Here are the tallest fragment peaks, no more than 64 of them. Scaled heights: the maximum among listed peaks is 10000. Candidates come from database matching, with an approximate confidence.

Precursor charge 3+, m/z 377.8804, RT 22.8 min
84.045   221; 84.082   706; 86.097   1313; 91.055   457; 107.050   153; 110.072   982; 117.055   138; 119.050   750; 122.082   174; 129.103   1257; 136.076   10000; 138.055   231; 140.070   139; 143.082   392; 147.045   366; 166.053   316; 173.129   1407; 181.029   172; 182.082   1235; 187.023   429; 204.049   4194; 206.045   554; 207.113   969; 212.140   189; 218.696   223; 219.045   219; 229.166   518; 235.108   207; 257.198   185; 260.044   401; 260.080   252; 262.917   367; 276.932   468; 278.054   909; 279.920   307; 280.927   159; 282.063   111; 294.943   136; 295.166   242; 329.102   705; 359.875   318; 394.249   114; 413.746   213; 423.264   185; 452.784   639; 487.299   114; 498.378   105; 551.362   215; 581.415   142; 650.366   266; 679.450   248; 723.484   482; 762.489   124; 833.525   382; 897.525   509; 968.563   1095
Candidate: YAAM(ox)KKKIY
Posterior probability: 0.99
Also possible: none found
Mods: oxidation on M4; Monoisotopic mass: 1130.6158 Da; Backbone bonds with an ion: 8 of 8; Protein's organism: Homo sapiens; Residues the ladder does not order: none
Assignments:
136.076	imm(Y)
86.097	imm(L/I)
182.082	y1
968.563	y8
207.113	a2
84.082	imm(K-17)
897.525	y7
143.082	AA internal
833.525	y7-64
679.450	y5
295.166	y2
551.362	y4
413.746	y6^2
235.108	b2
257.198	KK internal
423.264	y3
762.489	y6-64
498.378	KKKI internal

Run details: Material from Homo sapiens was analysed. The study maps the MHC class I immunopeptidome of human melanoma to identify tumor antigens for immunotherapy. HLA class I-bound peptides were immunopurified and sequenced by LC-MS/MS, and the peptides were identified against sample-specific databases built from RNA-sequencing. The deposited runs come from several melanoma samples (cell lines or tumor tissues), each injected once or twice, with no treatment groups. The peptides went into the measurement without being digested by a protease. The experiment used orbitrap as its mass spectrometer.